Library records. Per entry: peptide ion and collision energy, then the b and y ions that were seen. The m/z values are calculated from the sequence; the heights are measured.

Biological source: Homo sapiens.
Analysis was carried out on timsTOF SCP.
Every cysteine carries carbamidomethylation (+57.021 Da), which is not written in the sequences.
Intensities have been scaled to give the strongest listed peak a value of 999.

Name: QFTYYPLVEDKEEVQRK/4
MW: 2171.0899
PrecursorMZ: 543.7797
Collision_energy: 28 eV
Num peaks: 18
276.134 564 b2
377.182 918 b3
431.272 394 y3
458.764 877 y7²⁺
516.278 999 y8²⁺
530.341 374 y4
540.245 122 b4
580.799 918 y9²⁺
630.333 605 y10²⁺
659.383 231 y5
686.875 843 y11²⁺
703.309 510 b5
735.402 462 y12²⁺
788.426 449 y6
816.933 843 y13²⁺
913.445 122 b7
1031.548 482 y8
1259.659 224 y10

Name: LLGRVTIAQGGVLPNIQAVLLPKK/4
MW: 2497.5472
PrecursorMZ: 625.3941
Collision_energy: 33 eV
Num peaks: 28
284.197 703 b3
320.711 500 b6²⁺
372.261 999 y3
377.253 387 b7²⁺
412.771 744 b8²⁺
485.345 372 y4
505.342 530 y9²⁺
533.822 734 b11²⁺
539.366 413 b5
583.356 520 b12²⁺
598.429 403 y5
610.890 347 y11²⁺
639.898 408 b13²⁺
640.414 418 b6
667.432 571 y12²⁺
697.497 367 y6
753.498 316 b7
768.534 494 y7
773.988 637 y15²⁺
801.988 500 b16²⁺
824.535 535 b8
838.017 805 y16²⁺
896.593 479 y8
952.594 377 b9
1009.677 316 y9
1066.637 92 b11
1165.705 240 b12
1220.772 382 y11

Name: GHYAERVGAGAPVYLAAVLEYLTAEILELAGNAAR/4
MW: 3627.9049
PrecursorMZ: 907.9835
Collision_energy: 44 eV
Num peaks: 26
431.236 614 y4
488.258 999 y5
535.262 584 b11²⁺
559.295 343 y6
578.820 632 y11²⁺
583.789 909 b12²⁺
672.379 457 y7
714.332 559 b6
714.855 704 b14²⁺
771.397 746 b15²⁺
801.421 391 y8
806.915 512 b16²⁺
842.434 500 b17²⁺
891.968 530 b18²⁺
914.505 764 y9
948.510 596 b19²⁺
1013.031 403 b20²⁺
1027.589 355 y10
1069.517 475 b11
1094.563 488 b21²⁺
1156.632 247 y11
1166.570 319 b12
1227.669 445 y12
1328.717 54 y13
1358.211 439 b26²⁺
1441.801 433 y14

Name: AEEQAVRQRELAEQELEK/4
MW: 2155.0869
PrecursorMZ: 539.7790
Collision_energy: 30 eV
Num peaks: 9
276.155 448 y2
389.239 999 y3
518.282 558 y4
599.302 331 b10²⁺
655.844 896 b11²⁺
755.884 875 b13²⁺
775.383 668 y6
784.395 730 b7
846.420 517 y7

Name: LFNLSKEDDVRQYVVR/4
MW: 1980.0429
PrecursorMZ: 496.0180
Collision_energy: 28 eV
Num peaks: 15
373.256 414 y3
375.203 364 b3
460.277 974 y7²⁺
517.791 347 y8²⁺
536.319 376 y4
575.304 610 y9²⁺
575.319 443 b5
639.826 418 y10²⁺
659.344 247 b11²⁺
664.378 439 y5
703.873 560 y11²⁺
747.389 999 y12²⁺
803.931 510 y13²⁺
820.479 209 y6
860.952 430 y14²⁺

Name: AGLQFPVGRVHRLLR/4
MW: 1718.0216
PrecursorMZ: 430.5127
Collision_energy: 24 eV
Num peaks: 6
242.150 612 b3
401.287 681 y3
475.312 651 y7²⁺
601.883 999 y10²⁺
675.417 720 y11²⁺
739.447 805 y12²⁺

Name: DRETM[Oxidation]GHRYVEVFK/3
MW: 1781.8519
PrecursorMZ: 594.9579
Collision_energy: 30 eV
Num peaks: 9
294.181 999 y2
393.250 574 y3
522.292 535 y4
631.291 873 b10²⁺
695.812 724 b11²⁺
706.282 440 b6
745.346 967 b12²⁺
756.369 810 y12²⁺
818.880 629 b13²⁺

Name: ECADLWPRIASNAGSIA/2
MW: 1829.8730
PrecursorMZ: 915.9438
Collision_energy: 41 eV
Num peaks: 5
418.230 637 y5
476.145 999 b4
619.305 592 y7
775.308 389 b6
1056.580 601 y11